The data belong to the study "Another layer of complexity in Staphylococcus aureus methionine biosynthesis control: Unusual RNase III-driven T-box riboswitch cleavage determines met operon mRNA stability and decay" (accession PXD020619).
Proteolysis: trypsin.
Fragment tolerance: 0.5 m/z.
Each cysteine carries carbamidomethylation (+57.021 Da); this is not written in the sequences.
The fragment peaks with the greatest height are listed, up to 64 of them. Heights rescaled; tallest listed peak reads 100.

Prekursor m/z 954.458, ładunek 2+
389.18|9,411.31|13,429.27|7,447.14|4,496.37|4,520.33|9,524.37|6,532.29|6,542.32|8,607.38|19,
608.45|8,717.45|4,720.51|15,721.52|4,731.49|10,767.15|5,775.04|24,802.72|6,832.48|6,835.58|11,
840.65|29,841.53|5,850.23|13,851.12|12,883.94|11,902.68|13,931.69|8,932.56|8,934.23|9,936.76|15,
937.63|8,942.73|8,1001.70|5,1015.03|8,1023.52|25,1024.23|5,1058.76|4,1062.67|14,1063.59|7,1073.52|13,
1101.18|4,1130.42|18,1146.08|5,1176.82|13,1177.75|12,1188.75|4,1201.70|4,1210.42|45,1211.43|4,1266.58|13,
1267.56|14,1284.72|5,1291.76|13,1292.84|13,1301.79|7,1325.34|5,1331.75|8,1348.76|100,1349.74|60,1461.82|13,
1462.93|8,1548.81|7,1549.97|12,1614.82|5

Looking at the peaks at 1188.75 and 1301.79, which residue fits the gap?
The peaks are 113.04 apart, matching leucine or isoleucine (L/I) with residue mass 113.08.

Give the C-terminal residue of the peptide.
Lysine [K].

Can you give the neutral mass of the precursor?
The neutral mass is 1906.901 Da, from (m/z − 1.00728) × 2.

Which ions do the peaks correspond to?
429.27,b4-H2O
520.33,y4
542.32,b5-H2O
607.38,y5
608.45,y5 isotope
720.51,y6
721.52,y6 isotope
731.49,y13++
775.04,y14++
835.58,y7
840.65,y15++
932.56,y8-NH3
1062.67,y9
1063.59,y9 isotope
1073.52,b10
1176.82,y10
1177.75,y10 isotope
1188.75,b11
1284.72,b12-NH3
1291.76,y11
1292.84,y11 isotope
1301.79,b12
1331.75,y12-NH3
1348.76,y12
1349.74,y12 isotope
1461.82,y13
1462.93,y13 isotope
1548.81,y14
1614.82,b15-H2O

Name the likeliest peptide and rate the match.
EVMSIGDNLNDLSMLEK
Est. probability: 0.95

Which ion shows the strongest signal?
m/z 1348.76 = y12; the last 12 residues (GDNLNDLSMLEK), charge 1+.

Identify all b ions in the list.
b10, b11 and b12.

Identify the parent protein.
Hydrolase, haloacid dehalogenase-like protein (NWMN_0521, A0A0H3KEM4), residues 230 to 246.